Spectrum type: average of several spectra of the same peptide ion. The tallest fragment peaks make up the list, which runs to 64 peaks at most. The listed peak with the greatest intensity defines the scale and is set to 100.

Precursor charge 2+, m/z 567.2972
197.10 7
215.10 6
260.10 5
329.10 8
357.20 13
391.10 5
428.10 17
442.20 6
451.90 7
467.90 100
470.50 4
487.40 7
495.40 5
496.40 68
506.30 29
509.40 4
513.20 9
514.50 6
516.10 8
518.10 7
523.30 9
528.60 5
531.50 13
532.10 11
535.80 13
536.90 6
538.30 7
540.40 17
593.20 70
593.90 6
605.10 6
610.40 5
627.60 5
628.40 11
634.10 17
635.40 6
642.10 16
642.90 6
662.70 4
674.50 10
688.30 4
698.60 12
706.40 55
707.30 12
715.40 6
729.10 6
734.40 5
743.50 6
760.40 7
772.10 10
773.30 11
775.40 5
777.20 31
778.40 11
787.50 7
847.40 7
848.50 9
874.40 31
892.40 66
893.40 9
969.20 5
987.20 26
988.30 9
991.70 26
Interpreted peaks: 260.10 y(2); 329.10 a(4); 357.20 b(4); 391.10 y(3); 428.10 b(5); 496.40 y(9)^2; 506.30 y(4); 523.30 b(6)-H2O; 532.10 y(10)^2; 593.20 y(5); 610.40 b(7)-H2O; 628.40 b(7); 688.30 y(6)-H2O; 706.40 y(6); 707.30 y(6) iso1; 715.40 a(8); 743.50 b(8); 760.40 y(7)-NH3; 777.20 y(7); 874.40 b(9); 892.40 y(8); 893.40 y(8) iso1; 991.70 y(9)
Leading candidate: AAVDAISDMIK
Est. probability: 0.99
Alternatives: none
PTMs: none
Backbone bonds with an ion: 9 of 10
Protein: Probable coatomer subunit gamma (sec21, P87140)
Species: Schizosaccharomyces pombe
Order not fixed by the main ion series: I10-K11

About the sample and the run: Source species: Schizosaccharomyces pombe. Note that fragmentation was by CID. Fragment masses are of low resolution, good to about 0.5 m/z.